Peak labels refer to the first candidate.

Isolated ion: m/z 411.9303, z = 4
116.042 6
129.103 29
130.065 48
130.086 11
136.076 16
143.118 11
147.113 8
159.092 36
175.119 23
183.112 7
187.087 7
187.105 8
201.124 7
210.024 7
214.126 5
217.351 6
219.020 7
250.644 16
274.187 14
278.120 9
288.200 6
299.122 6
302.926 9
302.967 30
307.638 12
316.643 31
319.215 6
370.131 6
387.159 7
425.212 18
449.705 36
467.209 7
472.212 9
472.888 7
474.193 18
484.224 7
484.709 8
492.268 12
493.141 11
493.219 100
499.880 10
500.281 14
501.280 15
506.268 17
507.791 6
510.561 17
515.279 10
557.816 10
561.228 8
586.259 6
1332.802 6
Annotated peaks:
175.119 → y1
425.212 → y3
449.705 → y7^2
493.219 → y8^2
586.259 → y9^2
510.561 → y12^3
387.159 → b3
474.193 → b4
484.709 → y8-NH3^2
370.131 → b3-NH3
136.076 → Imm-Y
159.092 → Imm-W
Suggested sequence: DDRSWSSRDDYSR
Probability: 99%
Elemental formula: C66H97N23O27
Calculated mass: 1643.6924 Da
Source protein: Eukaryotic translation initiation factor 4B (EIF4B, P23588)
Neutral mass: 1643.692 Da
Residues whose order the peaks leave open: D2-R3, S7-D10, Y11-S12

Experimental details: Sample from Homo sapiens. Sample conditions: strain: HEK293; material: cells; extract: FLAG immunoprecipitation. Protease: trypsin. These are HCD spectra acquired on Q Exactive HF.